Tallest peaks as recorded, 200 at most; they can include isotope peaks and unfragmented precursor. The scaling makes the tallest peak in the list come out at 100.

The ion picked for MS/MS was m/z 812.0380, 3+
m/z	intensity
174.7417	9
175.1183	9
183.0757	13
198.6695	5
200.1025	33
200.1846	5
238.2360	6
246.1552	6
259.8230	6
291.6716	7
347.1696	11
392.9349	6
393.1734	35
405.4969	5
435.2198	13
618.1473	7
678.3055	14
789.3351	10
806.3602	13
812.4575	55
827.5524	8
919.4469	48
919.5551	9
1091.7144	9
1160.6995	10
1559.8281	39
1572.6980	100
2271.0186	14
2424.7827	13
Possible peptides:
1. AQFYSNSSTEETGLLQNESSNK - high, 90%
Calculated monoisotopic mass: 2433.0932 Da
Precursor mass error: -0.4 ppm
Fragment matches: 435.2198: y4; 678.3055: y6; 806.3602: y7; 919.4469: y8; 200.1025: b2; 347.1696: b3; 789.3351: y7-NH3; 183.0757: b2-NH3

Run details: Sample source (organism): Schistosoma mansoni. Conditions of this sample: material: esophageal fragment of adult worm; time: adult, 45 days after mouse infection. Digestion: trypsin. Run on Q Exactive HF.